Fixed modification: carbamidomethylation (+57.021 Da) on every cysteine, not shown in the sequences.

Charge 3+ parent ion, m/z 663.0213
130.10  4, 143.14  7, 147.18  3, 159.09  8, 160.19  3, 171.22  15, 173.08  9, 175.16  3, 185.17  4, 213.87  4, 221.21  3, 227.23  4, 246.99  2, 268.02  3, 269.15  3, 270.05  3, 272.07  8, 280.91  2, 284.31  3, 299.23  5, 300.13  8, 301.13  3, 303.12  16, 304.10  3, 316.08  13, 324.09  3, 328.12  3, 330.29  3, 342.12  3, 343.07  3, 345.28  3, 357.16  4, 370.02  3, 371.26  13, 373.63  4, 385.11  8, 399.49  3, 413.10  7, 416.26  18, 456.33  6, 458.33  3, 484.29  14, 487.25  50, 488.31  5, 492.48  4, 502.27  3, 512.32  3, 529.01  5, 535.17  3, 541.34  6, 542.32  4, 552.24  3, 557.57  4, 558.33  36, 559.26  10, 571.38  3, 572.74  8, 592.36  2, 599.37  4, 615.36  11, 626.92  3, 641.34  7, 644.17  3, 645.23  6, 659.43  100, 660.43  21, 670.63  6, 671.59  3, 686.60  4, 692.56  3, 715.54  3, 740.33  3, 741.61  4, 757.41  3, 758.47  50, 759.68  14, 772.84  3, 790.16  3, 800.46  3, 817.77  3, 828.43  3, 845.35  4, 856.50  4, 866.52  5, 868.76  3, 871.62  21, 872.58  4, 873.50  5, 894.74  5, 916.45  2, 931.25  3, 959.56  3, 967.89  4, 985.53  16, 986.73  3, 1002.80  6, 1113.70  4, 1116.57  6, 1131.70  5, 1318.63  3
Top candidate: VAEALWWEMLVTAAIQR (99%)
Modifications: none
Chemical formula: C92H143N23O24S
Calculated mass: 1986.0397 Da
Matched intensity: 61%
Bonds covered: 14 of 16
Protein: Crp/Fnr family transcriptional regulator (BK022_05920, A0A1S1P8P8)
Location: 120-136
Measured neutral mass: 1986.042 Da
Order not fixed by the main ion series: V1-A2
Ions assigned:
659.43 y6
758.47 y7
487.25 y4
558.33 y5
871.62 y8
660.43 y6 isotope
416.26 y3
985.53 b8
303.12 y2
171.22 b2
484.29 b5
371.26 b4
615.36 b10++
559.26 y5 isotope
300.13 b3
272.07 a3
159.09 immonium W
143.14 a2
641.34 y6-H2O
1116.57 b9
541.34 y5-NH3
1131.70 y10
488.31 y4 isotope
856.50 b7
872.58 y8 isotope
175.16 y1

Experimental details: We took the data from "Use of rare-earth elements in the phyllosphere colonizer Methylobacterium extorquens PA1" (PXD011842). The origin of the sample is Methylorubrum extorquens PA1. Sample details: strain: PA1; material: bacterial cells. Proteolysis: trypsin. Measured on Orbitrap Fusion (HCD). Fragments were measured at unit resolution, so match them within 0.5 m/z.